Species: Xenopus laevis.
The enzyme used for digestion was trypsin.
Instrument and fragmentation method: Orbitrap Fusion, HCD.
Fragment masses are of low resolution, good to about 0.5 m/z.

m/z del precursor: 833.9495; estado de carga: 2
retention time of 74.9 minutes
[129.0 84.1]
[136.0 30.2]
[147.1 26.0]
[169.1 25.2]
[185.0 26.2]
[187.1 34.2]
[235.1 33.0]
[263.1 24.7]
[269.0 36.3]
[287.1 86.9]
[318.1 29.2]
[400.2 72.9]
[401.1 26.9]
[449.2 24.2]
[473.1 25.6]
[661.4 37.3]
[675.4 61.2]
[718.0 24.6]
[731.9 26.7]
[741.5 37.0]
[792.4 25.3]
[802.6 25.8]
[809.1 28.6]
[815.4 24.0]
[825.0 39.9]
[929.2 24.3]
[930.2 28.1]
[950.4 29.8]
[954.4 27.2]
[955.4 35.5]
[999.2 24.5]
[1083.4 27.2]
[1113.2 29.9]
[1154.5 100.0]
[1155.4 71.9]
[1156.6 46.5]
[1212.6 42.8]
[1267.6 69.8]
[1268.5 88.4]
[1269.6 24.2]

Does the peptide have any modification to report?
No.

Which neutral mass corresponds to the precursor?
Using (m/z − 1.00728) × 2, the mass is 1665.884 Da.

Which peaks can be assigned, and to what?
187.1 = y1-H2O, 269.0 = b3-H2O, 287.1 = b3, 318.1 = y2, 400.2 = b4, 401.1 = b4 isotope, 675.4 = b12^2+, 731.9 = b13^2+, 825.0 = prec-H2O^2+, 954.4 = y7, 1083.4 = y8, 1154.5 = y9, 1155.4 = y9 isotope, 1212.6 = b11, 1267.6 = y10

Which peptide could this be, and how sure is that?
ASQIIAEIRETHLW
How sure: 0.99
Lower-ranked matches: none

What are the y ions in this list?
y2, y7, y8, y9 and y10.

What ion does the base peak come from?
m/z 1154.5 is labelled y9, which refers to the last 9 residues (AEIRETHLW), charge 1+.

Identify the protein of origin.
Dynamin-1-like protein (dnm1l.L, A0A8J1MGP2), residues 721 to 734; it is shared, with other genes numbering 2.